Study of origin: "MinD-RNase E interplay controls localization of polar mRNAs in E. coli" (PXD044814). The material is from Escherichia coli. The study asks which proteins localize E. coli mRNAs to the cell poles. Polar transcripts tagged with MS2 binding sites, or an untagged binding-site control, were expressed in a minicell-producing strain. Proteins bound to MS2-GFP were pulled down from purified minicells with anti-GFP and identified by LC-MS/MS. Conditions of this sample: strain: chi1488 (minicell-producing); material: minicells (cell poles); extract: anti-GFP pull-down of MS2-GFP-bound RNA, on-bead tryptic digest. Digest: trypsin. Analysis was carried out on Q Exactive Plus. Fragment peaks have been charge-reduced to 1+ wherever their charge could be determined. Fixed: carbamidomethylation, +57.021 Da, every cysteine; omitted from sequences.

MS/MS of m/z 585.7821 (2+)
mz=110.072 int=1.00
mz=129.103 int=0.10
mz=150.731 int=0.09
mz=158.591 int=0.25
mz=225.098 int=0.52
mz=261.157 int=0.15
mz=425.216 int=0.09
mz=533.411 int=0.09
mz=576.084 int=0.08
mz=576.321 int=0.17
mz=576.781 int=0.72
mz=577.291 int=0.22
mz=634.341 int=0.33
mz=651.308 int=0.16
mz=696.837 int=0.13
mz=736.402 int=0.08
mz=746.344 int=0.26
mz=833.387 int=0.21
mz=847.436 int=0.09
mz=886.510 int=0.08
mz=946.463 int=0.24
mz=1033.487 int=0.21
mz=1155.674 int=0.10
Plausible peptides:
#1 HSLSPEMQNK (secure)
Molecular formula: C48H79N15O17S
Monoisotopic mass: 1169.5499 Da
Matched intensity: 68%
Cleavages seen: 6 of 9
Protein's organism: Escherichia coli
Measured neutral mass: 1169.550 Da
Residues the ladder does not order: P5-E6, M7-Q8, N9-K10
What each peak is: 110.072 [imm. H], 129.103 [y1-18], 225.098 [b2], 261.157 [y2], 425.216 [b4], 576.781 [precursor-18^2+], 651.308 [b6], 746.344 [y6], 833.387 [y7], 946.463 [y8], 1033.487 [y9]